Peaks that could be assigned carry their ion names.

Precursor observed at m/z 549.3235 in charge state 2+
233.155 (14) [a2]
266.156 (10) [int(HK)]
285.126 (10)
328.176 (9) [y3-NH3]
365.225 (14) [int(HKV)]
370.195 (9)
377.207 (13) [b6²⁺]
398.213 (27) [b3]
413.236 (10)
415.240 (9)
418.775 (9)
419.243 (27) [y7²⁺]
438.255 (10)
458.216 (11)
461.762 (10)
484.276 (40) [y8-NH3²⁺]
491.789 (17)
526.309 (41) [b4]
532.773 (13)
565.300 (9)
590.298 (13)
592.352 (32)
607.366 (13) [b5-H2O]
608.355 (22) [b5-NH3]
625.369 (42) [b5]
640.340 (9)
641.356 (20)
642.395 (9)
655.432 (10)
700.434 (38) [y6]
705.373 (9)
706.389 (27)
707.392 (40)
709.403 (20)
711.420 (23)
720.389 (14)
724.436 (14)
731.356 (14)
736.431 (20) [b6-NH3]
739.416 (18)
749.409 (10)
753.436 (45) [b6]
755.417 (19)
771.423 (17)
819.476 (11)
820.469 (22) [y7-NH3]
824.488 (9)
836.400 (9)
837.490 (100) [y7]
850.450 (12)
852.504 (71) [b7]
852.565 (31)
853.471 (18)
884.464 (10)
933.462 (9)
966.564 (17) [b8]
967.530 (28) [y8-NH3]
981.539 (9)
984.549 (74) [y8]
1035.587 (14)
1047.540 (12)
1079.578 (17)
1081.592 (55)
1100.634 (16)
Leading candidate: IFHKVQVNL
Confidence: 0.99
Molecular formula: C52H84N14O12; Calculated mass: 1096.6393 Da; Mass error: -6.3 ppm; Intensity explained: 51%; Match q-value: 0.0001; Taxon: Homo sapiens; Order not shown by the fragments: none

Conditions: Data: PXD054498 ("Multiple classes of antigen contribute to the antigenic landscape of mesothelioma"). The sample under study is from Homo sapiens. Pleural effusion cells lysed; HLA class I complexes immunoprecipitated with W6/32 on Protein A resin, eluted with 10% acetic acid, filtered through a 5 kDa cutoff; Evosep One Whisper 20 SPD, timsTOF Pro 2 DDA with iRT peptides. Sample details: material: pleural effusion cells; clinical group: epithelioid malignant pleural mesothelioma; extract: HLA class I peptides (W6/32 immunoprecipitation). Sample preparation did not include digestion with a protease. The measurements were made on Bruker Daltonics timsTOF series.